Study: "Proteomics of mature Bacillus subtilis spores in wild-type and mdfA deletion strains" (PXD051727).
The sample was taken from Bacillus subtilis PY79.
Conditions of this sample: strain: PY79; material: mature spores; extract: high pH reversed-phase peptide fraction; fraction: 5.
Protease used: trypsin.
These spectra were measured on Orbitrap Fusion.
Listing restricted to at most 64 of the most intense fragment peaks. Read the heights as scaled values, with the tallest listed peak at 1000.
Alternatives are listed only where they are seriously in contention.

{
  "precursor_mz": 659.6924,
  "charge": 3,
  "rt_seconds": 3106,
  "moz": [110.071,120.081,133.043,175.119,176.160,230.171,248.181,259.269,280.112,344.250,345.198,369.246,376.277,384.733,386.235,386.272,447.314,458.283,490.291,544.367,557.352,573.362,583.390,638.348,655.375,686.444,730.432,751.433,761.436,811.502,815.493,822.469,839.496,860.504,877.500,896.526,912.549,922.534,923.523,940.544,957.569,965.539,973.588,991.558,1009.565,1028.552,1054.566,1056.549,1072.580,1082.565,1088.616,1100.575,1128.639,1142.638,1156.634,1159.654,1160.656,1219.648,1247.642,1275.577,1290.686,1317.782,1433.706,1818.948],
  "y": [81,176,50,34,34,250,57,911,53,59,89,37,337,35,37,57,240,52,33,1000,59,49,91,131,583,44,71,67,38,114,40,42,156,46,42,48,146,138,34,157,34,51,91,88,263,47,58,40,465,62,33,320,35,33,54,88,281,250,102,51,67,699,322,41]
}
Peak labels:
376.277  y1 +K[+229.1629]
447.314  y2 +A
544.367  y3 +P
730.432  y5 +AD
877.500  y6 +F
386.272  b1 +[+229.1629]-R
655.375  b4 +PGD
384.733  b5 2+ +I
839.496  b6 +A
940.544  b7 +T
1100.575  b8 +C[+57.0215]
1247.642  b9 +F
1433.706  b11 +AD
638.348  b4-NH3
751.433  b5-NH3
822.469  b6-NH3
922.534  b7-H2O
923.523  b7-NH3
1082.565  b8-H2O
811.502  a6
912.549  a7
1072.580  a8
1219.648  a9
120.081  imm F
133.043  imm C(cam)
230.171  tag ion
Top hit: [+229.1629]-RPGDIATC[+57.0215]FADPAK[+229.1629] (99%)
Matched intensity: 58%